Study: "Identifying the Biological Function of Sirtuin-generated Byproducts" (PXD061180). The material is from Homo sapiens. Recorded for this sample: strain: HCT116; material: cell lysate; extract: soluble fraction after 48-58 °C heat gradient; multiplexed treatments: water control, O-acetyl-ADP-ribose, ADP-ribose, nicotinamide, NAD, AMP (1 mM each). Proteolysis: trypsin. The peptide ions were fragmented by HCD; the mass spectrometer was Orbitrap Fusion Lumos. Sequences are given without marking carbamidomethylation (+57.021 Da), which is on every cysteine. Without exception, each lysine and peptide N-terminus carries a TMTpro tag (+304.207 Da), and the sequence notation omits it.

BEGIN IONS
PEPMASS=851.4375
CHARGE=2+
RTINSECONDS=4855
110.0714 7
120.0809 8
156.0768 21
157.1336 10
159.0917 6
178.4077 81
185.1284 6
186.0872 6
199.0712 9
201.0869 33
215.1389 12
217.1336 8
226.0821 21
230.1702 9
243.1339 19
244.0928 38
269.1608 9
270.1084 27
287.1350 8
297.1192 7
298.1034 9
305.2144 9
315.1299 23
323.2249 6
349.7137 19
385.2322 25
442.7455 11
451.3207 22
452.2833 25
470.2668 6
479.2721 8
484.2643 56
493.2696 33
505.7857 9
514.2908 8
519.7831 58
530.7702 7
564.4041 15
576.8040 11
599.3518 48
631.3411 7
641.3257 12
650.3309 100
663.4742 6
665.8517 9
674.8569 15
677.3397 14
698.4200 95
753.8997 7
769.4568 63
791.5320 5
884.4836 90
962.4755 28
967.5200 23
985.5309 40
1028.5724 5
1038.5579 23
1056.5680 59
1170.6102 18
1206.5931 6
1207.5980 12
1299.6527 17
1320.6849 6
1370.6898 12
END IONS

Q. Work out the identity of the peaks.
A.
- 452.2833: b1
- 599.3518: b2
- 698.4200: b3
- 769.4568: b4
- 884.4836: b5
- 985.5309: b6
- 1056.5680: b7
- 1170.6102: b8
- 1299.6527: b9
- 1370.6898: b10
- 201.0869: y2-H2O
- 967.5200: b6-H2O
- 1038.5579: b7-H2O
- 1028.5724: a7
- 287.1350: int(TAN)
- 297.1192: int(ANE-H2O)
- 315.1299: int(ANE)
- 120.0809: F immonium
- 305.2144: intact tag

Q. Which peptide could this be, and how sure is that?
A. FFVADTANEALEA
Estimated confidence: very high, 99%

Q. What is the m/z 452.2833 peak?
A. Peak m/z 452.2833 -> b1: the first residue (F), charge 1+.

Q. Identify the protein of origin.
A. Succinate--CoA ligase [GDP-forming] subunit beta, mitochondrial (SUCLG2, Q96I99), residues 59 to 71.

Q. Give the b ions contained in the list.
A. b1, b2, b3, b4, b5, b6, b7, b8, b9 and b10.